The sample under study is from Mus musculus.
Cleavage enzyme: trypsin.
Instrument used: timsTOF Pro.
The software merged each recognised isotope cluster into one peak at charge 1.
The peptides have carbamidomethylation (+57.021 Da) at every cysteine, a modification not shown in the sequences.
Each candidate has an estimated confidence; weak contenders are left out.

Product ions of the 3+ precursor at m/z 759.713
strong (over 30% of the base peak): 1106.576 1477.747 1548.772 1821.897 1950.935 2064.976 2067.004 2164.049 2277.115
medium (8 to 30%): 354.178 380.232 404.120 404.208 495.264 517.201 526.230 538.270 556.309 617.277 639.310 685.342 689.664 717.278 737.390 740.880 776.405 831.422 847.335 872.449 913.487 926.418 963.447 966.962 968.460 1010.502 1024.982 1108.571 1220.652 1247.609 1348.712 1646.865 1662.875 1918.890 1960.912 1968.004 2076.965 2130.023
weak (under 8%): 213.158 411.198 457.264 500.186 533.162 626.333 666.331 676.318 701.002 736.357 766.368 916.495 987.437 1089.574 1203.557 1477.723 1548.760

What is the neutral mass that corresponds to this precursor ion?
Multiplying (m/z − 1.00728) by 3 gives a neutral mass of 2276.117 Da.

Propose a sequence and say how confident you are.
1. LVNECLAEELPHIHAFEQK - near certain, 99%

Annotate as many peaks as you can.
ion	m/z
b2+	213.158
NEC internal	404.120
y3+	404.208
y11-NH3++	666.331
y13-NH3++	766.368
y14++	831.422
y7+	872.449
y16-H2O++	966.962
y9+	1106.576
y11+	1348.712
y12+	1477.747
y13+	1548.772
y15+	1821.897
y16+	1950.935
y17+	2064.976
y18+	2164.049
precursor+	2277.115